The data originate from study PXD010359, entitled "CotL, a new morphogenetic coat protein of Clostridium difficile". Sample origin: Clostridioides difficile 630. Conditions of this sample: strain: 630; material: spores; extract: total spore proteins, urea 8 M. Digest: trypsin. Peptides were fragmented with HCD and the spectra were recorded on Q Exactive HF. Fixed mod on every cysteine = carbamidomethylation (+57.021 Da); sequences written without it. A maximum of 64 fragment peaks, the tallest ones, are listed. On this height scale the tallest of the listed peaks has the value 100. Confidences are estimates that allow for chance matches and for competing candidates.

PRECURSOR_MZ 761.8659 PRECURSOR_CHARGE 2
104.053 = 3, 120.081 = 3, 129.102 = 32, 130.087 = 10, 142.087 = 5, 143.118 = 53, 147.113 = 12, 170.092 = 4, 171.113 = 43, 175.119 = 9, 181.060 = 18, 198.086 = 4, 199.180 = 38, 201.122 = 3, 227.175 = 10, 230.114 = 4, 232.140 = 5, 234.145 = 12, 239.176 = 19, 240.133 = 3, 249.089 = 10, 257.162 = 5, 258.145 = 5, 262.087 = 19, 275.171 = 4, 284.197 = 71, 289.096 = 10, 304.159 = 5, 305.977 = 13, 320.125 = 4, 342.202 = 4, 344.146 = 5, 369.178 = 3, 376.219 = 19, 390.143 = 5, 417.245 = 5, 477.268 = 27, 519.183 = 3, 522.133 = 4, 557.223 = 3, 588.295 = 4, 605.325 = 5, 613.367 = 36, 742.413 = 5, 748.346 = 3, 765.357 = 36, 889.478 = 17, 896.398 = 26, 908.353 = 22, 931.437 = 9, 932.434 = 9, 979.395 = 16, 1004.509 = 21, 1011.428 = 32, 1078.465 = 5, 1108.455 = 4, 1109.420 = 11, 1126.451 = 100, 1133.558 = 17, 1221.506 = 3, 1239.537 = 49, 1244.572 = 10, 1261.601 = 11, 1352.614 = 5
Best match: GIIIDDMCQTTQK [very high]
Mods: only the fixed ones; Monoisotopic mass: 1521.7167 Da; Share of listed intensity explained: 65%; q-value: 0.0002; From protein: Oxidoreductase, NAD/FAD binding subunit (CD630_01760, Q18CR6); Location: 256-268; Protein's organism: Clostridioides difficile; Residues whose order the peaks leave open: G1-I2
Fragment annotation: y9 at 1126.451; b3 at 284.197; a2 at 143.118; y10 at 1239.537; b2 at 171.113; int II-28 at 199.180; y6 at 765.357; y1-18 at 129.102; y8 at 1011.428; y4 at 477.268; y7 at 896.398; y3 at 376.219; y1 at 147.113; y9-17 at 1109.420; int CQ at 289.096; int II at 227.175; y1-17 at 130.087; y11 at 1352.614; int IDD at 344.146; y5 at 605.325; int CQT at 390.143; y2-17 at 258.145; y2-18 at 257.162; y2 at 275.171; y5-17 at 588.295; int QT at 230.114; int IID at 342.202; int DDMC at 522.133; immonium M at 104.053